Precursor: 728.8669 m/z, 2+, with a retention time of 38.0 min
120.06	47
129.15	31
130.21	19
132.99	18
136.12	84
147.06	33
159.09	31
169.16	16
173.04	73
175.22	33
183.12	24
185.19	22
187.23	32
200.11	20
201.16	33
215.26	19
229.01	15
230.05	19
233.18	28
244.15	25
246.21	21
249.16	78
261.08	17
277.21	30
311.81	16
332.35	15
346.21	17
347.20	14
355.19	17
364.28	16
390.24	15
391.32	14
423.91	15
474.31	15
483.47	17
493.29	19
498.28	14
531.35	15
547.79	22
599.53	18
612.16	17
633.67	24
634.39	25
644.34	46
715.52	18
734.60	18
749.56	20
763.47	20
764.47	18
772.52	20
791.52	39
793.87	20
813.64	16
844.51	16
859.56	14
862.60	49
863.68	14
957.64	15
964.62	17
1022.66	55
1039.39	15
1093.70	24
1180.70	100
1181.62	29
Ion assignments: y1 (175.22); y4 (474.31); y6 (644.34); y7 (791.52); y8 (862.60); y9 (1022.66); y10 (1093.70); y11 (1180.70); b2 (277.21); b3 (364.28); b3-H2O (346.21); a2 (249.16); Imm-F (120.06); Imm-Y (136.12); y8 13C (863.68); y11 13C (1181.62)
Possible sequences:
1. IYSAC[Carbamidomethyl]AFGLGIER 99%
Elemental formula: C65H101N17O19S; Monoisotopic mass: 1455.7180 Da; Intensity explained: 40%; Cleavages seen: 8 of 12; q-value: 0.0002; Measured neutral mass: 1455.719 Da; Order not shown by the fragments: I1-Y2, G8-L9, G10-E12

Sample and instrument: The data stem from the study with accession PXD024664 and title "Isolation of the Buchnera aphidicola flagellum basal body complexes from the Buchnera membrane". Sample origin: Buchnera aphidicola str. APS (Acyrthosiphon pisum). Tests a procedure to isolate flagellum basal body complexes from the membrane of the aphid endosymbiont Buchnera aphidicola. Samples were taken at five successive purification steps (lysate, pH 10, first spin, third spin, final pellet) and analysed by proteomics to follow the enrichment of flagellum-related proteins. Experimental condition: strain: APS (symbiont of Acyrthosiphon pisum); material: Buchnera cells isolated from pea aphids; host: Acyrthosiphon pisum line LSR1, 4th instar. The peptides result from digestion with trypsin. Which instrument? Orbitrap Fusion. Fragment masses are of low resolution, good to about 0.5 m/z.